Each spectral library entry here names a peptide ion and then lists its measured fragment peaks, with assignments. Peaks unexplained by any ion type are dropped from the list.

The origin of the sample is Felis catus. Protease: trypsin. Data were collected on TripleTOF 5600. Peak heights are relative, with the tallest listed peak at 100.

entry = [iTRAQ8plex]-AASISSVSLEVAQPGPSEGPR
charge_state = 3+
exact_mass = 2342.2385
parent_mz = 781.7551
| ProductMz | relative abundance | label |
| :-: | :-: | :-: |
| 155.081 | 2.2 | internal-PG |
| 173.129 | 5.8 | internal-SI-CO |
| 201.124 | 6.1 | internal-SI |
| 243.134 | 3.4 | internal-LE |
| 312.167 | 2.1 | y3-NH3 |
| 329.195 | 11.6 | y3 |
| 330.167 | 4.5 | internal-SLE |
| 376.248 | 8.6 | b1 |
| 447.288 | 7.8 | b2 |
| 468.213 | 2.5 | internal-PGPSE |
| 516.308 | 7.8 | b3-H2O |
| 534.317 | 14.1 | b3 |
| 545.269 | 2.4 | y5 |
| 629.386 | 5.6 | b4-H2O |
| 642.323 | 5.5 | y6 |
| 647.407 | 17.2 | b4 |
| 682.318 | 2.1 | y7-NH3 |
| 699.341 | 10.4 | y7 |
| 716.412 | 4.2 | b5-H2O |
| 734.435 | 11.3 | b5 |
| 779.371 | 6.6 | y8-NH3 |
| 796.399 | 100.0 | y8 |
| 803.452 | 4.0 | b6-H2O |
| 821.467 | 9.3 | b6 |
| 902.533 | 8.5 | b7-H2O |
| 906.448 | 3.7 | y9-H2O |
| 907.416 | 4.7 | y9-NH3 |
| 907.444 | 4.1 | y9-H2O isotope |
| 920.535 | 6.3 | b7 |
| 924.464 | 9.2 | y9 |
| 989.560 | 37.2 | b8-H2O |
| 995.497 | 19.7 | y10 |
| 1007.571 | 11.6 | b8 |
| 1094.563 | 6.1 | y11 |
| 1102.642 | 2.4 | b9-H2O |
| 1223.593 | 4.2 | y12 |
| 1249.708 | 6.2 | b10 |
Estimated confidence: 0.99

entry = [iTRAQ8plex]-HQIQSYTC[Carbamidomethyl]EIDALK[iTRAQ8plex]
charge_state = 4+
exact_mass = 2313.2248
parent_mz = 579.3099
| ProductMz | relative abundance | label |
| :-: | :-: | :-: |
| 110.073 | 90.4 | immonium H |
| 136.075 | 56.0 | immonium Y |
| 290.078 | 12.4 | internal-C[Carbamidomethyl]E |
| 305.211 | 19.7 | tag ion |
| 414.272 | 17.5 | a1 |
| 442.269 | 55.6 | b1 |
| 451.314 | 100.0 | y1 |
| 542.330 | 11.3 | a2 |
| 570.323 | 34.9 | b2 |
| 635.440 | 14.6 | y3 |
| 683.411 | 36.1 | b3 |
| 750.459 | 31.6 | y4 |
| 811.462 | 21.5 | b4 |
| 880.485 | 30.5 | b5-H2O |
| 898.501 | 48.4 | b5 |
| 1043.559 | 16.9 | b6-H2O |
Estimated confidence: 0.99

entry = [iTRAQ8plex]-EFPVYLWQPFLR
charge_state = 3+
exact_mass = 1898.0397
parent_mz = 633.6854
| ProductMz | relative abundance | label |
| :-: | :-: | :-: |
| 136.076 | 52.4 | immonium Y |
| 159.090 | 50.5 | immonium W |
| 175.120 | 34.3 | y1 |
| 418.247 | 11.0 | y3-NH3 |
| 434.253 | 87.7 | b1 |
| 515.299 | 18.4 | y4-NH3 |
| 532.327 | 64.7 | y4 |
| 581.320 | 100.0 | b2 |
| 643.350 | 18.0 | y5-NH3 |
| 660.377 | 25.1 | y5 |
| 678.359 | 20.1 | b3 |
| 777.437 | 41.4 | b4 |
| 846.453 | 26.2 | y6 |
| 912.501 | 18.6 | a5 |
| 940.498 | 19.3 | b5 |
| 959.525 | 15.3 | y7 |
| 1053.583 | 11.3 | b6 |
| 1122.607 | 14.0 | y8 |
Estimated confidence: 0.99

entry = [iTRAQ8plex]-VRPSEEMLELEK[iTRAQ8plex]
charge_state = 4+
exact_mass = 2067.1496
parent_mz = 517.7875
| ProductMz | relative abundance | label |
| :-: | :-: | :-: |
| 102.055 | 14.1 | immonium E |
| 104.053 | 9.7 | immonium M |
| 305.211 | 27.0 | tag ion |
| 437.258 | 14.7 | b5 2+ |
| 451.315 | 48.3 | y1 |
| 562.351 | 12.9 | y2-H2O |
| 580.357 | 23.9 | y2 |
| 675.425 | 12.0 | y3-H2O |
| 845.503 | 13.1 | a5 |
| 873.500 | 11.6 | b5 |
| 974.553 | 47.1 | a6 |
| 1002.547 | 100.0 | b6 |
| 1105.588 | 10.9 | a7 |
| 1133.589 | 35.2 | b7 |
| 1375.698 | 13.0 | b9 |
Estimated confidence: 0.90

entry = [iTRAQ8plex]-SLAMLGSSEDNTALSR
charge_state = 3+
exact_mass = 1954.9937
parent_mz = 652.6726
| ProductMz | relative abundance | label |
| :-: | :-: | :-: |
| 104.052 | 6.9 | immonium M |
| 158.090 | 3.1 | y1-NH3 |
| 175.119 | 14.0 | y1 |
| 217.082 | 3.3 | internal-SE |
| 245.127 | 7.1 | y2-NH3 |
| 262.150 | 8.6 | y2 |
| 305.212 | 2.9 | tag ion |
| 358.211 | 3.3 | y3-NH3 |
| 375.232 | 10.2 | y3 |
| 392.242 | 19.0 | b1 |
| 446.270 | 13.7 | y4 |
| 477.333 | 10.5 | a2 |
| 487.320 | 10.7 | b2-H2O |
| 505.325 | 33.4 | b2 |
| 547.323 | 11.3 | y5 |
| 548.376 | 8.1 | a3 |
| 558.358 | 4.0 | b3-H2O |
| 576.364 | 100.0 | b3 |
| 644.338 | 4.6 | y6-NH3 |
| 661.366 | 29.4 | y6 |
| 707.407 | 49.0 | b4 |
| 759.358 | 3.4 | y7-NH3 |
| 776.386 | 22.1 | y7 |
| 820.479 | 6.4 | b5 |
| 877.504 | 3.8 | b6 |
| 905.428 | 7.7 | y8 |
| 992.465 | 15.3 | y9 |
| 1079.487 | 7.0 | y10 |
| 1118.520 | 4.0 | y11-H2O |
| 1119.506 | 3.7 | y11-NH3 |
| 1136.529 | 18.4 | y11 |
| 1249.609 | 4.2 | y12 |
Estimated confidence: 0.99